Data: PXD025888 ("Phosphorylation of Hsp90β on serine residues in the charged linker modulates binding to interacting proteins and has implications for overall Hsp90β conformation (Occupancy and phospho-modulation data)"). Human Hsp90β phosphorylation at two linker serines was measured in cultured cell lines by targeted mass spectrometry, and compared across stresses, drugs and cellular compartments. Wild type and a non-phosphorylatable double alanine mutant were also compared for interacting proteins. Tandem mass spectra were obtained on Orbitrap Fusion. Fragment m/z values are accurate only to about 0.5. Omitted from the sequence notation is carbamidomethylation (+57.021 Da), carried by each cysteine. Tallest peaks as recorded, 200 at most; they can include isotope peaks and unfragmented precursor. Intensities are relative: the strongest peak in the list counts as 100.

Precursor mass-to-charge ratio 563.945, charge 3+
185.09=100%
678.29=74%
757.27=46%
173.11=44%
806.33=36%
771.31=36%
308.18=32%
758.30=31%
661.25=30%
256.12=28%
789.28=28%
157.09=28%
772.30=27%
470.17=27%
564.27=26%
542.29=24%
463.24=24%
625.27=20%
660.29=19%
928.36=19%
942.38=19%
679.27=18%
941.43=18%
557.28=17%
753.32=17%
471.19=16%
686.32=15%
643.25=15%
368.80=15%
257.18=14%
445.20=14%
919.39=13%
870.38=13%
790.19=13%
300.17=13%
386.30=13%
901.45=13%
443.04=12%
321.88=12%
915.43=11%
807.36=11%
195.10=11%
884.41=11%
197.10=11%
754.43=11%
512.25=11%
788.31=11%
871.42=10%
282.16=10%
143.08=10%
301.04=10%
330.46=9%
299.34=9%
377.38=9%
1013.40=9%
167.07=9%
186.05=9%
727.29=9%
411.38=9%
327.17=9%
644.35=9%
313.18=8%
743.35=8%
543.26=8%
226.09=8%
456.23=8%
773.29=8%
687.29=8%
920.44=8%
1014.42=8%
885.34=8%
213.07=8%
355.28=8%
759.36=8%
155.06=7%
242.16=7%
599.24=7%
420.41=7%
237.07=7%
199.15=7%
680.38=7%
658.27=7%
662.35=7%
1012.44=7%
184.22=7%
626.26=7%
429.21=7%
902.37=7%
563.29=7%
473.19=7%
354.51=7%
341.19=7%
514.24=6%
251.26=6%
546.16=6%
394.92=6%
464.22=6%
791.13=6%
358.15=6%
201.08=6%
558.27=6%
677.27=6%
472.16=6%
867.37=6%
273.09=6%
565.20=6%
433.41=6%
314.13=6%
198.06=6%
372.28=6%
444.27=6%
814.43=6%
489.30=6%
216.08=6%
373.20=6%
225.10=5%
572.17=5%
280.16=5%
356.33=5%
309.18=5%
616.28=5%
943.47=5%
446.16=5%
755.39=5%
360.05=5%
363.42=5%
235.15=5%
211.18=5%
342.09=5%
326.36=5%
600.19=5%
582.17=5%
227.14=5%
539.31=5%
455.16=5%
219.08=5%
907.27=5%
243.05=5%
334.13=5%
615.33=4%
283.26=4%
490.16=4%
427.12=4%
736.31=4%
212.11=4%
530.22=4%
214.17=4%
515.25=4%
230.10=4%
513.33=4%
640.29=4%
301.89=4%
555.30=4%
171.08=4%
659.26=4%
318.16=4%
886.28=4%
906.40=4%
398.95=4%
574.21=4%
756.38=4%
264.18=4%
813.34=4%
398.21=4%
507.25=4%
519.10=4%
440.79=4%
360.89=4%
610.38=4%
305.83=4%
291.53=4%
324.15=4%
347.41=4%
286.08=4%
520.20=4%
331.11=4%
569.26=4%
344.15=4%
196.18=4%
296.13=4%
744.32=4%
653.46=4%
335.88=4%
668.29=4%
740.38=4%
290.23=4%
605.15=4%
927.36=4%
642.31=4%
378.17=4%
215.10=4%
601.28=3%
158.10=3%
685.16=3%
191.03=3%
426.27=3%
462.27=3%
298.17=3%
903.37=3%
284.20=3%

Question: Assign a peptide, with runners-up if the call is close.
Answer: {"LGHYATQLQNTYDR[Label:13C(6)15N(4)]": "high"}

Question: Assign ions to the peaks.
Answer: 185.09 y1, 300.17 y2, 463.24 y3, 678.29 y5, 806.33 y6, 919.39 y7, 171.08 b2, 308.18 b3, 542.29 b5, 643.25 b6, 771.31 b7, 386.30 b7²⁺, 884.41 b8, 167.07 y1-H2O, 282.16 y2-H2O, 445.20 y3-H2O, 660.29 y5-H2O, 661.25 y5-NH3, 788.31 y6-H2O, 625.27 b6-H2O, 377.38 b7-H2O²⁺, 143.08 a2, 753.32 b13²⁺ or b7-H2O, 464.22 y3 isotope, 543.26 b5 isotope, 626.26 b6-H2O isotope, 662.35 y5-NH3 isotope, 679.27 y5 isotope, 807.36 y6 isotope, 885.34 b8 isotope, 920.44 y7 isotope

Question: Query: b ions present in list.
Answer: b2, b3, b5, b6, b7 and b8.

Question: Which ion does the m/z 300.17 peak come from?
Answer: The signal at m/z 300.17 is annotated y2: the last 2 residues (DR), charge 1+.

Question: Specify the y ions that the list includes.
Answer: y1, y2, y3, y5, y6 and y7.